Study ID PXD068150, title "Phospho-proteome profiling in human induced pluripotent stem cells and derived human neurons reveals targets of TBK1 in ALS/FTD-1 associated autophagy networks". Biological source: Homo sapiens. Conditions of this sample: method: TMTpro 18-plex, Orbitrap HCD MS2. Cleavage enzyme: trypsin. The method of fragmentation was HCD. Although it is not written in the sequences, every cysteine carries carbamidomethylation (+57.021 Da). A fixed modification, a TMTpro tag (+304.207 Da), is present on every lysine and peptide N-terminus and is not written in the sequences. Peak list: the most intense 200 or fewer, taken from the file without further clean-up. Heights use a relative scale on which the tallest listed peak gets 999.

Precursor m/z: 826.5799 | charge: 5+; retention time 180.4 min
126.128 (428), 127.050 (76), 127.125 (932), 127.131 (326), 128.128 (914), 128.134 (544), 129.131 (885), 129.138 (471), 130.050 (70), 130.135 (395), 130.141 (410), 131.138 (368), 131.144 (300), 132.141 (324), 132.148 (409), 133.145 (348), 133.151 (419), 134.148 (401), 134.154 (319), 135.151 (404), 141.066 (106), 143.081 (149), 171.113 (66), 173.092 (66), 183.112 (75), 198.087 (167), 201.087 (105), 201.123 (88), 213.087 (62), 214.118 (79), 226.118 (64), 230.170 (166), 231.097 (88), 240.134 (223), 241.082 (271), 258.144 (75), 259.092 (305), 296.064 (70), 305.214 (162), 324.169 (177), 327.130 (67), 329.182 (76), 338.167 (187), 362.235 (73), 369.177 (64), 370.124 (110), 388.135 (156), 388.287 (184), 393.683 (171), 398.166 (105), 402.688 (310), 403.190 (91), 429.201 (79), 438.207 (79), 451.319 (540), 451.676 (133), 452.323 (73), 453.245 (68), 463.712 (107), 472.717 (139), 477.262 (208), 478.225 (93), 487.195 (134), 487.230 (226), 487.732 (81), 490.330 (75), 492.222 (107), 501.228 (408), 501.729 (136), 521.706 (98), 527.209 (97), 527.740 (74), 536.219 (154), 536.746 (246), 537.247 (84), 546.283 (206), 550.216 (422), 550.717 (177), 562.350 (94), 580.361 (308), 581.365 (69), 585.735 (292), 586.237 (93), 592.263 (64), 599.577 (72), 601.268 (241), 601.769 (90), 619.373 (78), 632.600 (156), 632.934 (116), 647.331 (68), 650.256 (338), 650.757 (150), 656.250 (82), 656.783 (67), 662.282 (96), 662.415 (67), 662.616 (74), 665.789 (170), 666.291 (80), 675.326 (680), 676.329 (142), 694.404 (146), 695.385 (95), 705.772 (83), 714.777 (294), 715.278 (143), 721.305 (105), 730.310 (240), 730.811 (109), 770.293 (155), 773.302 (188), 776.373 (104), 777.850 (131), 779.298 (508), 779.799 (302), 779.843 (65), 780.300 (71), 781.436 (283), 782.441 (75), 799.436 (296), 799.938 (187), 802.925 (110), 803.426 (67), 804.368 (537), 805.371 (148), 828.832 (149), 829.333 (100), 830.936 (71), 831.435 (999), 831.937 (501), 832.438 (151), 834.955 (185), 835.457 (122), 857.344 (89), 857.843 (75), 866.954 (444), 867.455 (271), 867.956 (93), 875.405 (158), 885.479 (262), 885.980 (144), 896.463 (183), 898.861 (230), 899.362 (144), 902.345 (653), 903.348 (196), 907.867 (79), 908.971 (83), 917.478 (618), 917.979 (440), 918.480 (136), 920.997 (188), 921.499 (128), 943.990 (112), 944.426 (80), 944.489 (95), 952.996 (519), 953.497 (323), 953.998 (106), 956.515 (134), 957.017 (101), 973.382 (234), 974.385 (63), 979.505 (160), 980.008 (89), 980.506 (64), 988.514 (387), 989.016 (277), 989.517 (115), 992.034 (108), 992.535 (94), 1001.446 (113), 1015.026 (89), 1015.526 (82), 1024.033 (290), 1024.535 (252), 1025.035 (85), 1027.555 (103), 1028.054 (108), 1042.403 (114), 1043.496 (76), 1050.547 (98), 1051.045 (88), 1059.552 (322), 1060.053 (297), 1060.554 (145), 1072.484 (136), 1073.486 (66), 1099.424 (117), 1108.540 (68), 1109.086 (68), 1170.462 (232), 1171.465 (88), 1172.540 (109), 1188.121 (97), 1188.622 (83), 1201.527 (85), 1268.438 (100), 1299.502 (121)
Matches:
- GDS[Phospho]EEAS[Phospho]GAEEEVGTVAAAATAGKEM[Oxidation]DSNEK (0.99)
Formula: C144[13C]21H271N37[15N]6O72P2S
Matched intensity: 71%
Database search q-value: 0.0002
Protein match: Sal-like protein 2 (SALL2, Q9Y467)
Position in protein: 800-830
Protein's organism: Homo sapiens
Fragment matches: 126.128 reporter ion; 127.125 reporter ion; 127.131 reporter ion; 128.128 reporter ion; 128.134 reporter ion; 129.131 reporter ion; 129.138 reporter ion; 130.135 reporter ion; 130.141 reporter ion; 131.138 reporter ion; 131.144 reporter ion; 132.141 reporter ion; 132.148 reporter ion; 133.145 reporter ion; 133.151 reporter ion; 134.148 reporter ion; 134.154 reporter ion; 135.151 reporter ion; 143.081 internal-AA; 171.113 internal-VA; 173.092 internal-AT; 183.112 internal-TV-H2O; 201.087 internal-EA; 201.123 internal-TV; 214.118 internal-AAA; 231.097 internal-EE-CO; 240.134 internal-VGT-H2O; 241.082 internal-EE-H2O; 258.144 internal-VGT; 259.092 internal-EE; 296.064 internal-AS[Phospho]G; 305.214 intact tag; 329.182 internal-GTVA; 362.235 b1; 370.124 internal-EEE-H2O; 388.135 internal-EEE; 451.319 y1; 452.323 y1 M+1; 477.262 b2; 490.330 internal-GK; 546.283 b3-H3PO4; 562.350 y2-H2O; 580.361 y2; 581.365 y2 M+1; 619.373 internal-GKE; 662.415 internal-TAGK; 675.326 b4-H3PO4; 676.329 b4-H3PO4 M+1; 694.404 y3; 773.302 b4; 781.436 y4; 782.441 y4 M+1; 799.436 y9-CH4SO^2; 799.938 y9-CH4SO^2 M+1; 802.925 y8^2; 803.426 y8^2 M+1; 804.368 b5-H3PO4; 805.371 b5-H3PO4 M+1; 831.435 y9^2; 831.937 y9^2 M+1; 832.438 y9^2 M+2; 834.955 y10-CH4SO^2; 835.457 y10-CH4SO^2 M+1; 866.954 y10^2; 867.455 y10^2 M+1; 867.956 y10^2 M+2; 875.405 b6-H3PO4; 885.479 y11-CH4SO^2; 885.980 y11-CH4SO^2 M+1; 896.463 y5; 902.345 b5; 903.348 b5 M+1; 908.971 y11-NH3^2; 917.478 y11^2; 917.979 y11^2 M+1; 918.480 y11^2 M+2; 920.997 y12-CH4SO^2; 921.499 y12-CH4SO^2 M+1; 943.990 y12-H2O^2; 944.489 y12-H2O^2 M+1; 952.996 y12^2; 953.497 y12^2 M+1; 953.998 y12^2 M+2; 956.515 y13-CH4SO^2; 957.017 y13-CH4SO^2 M+1; 973.382 b6; 974.385 b6 M+1; 979.505 y13-H2O^2; 980.008 y13-H2O^2 M+1; 980.506 y13-H2O^2 M+2; 988.514 y13^2; 989.016 y13^2 M+1; 989.517 y13^2 M+2; 992.034 y14-CH4SO^2; 992.535 y14-CH4SO^2 M+1; 1015.026 y14-H2O^2; 1015.526 y14-H2O^2 M+1; 1024.033 y14^2; 1024.535 y14^2 M+1; 1025.035 y14^2 M+2; 1027.555 y15-CH4SO^2; 1028.054 y15-CH4SO^2 M+1; 1042.403 b7-H3PO4; 1043.496 y6; 1050.547 y15-H2O^2; 1051.045 y15-H2O^2 M+1; 1059.552 y15^2; 1060.053 y15^2 M+1; 1060.554 y15^2 M+2; 1099.424 b8-H3PO4; 1108.540 y7-CH4SO; 1109.086 y16^2; 1170.462 b9-H3PO4; 1171.465 b9-H3PO4 M+1; 1172.540 y7; 1188.121 y18^2; 1188.622 y18^2 M+1; 1268.438 b9; 1299.502 b10-H3PO4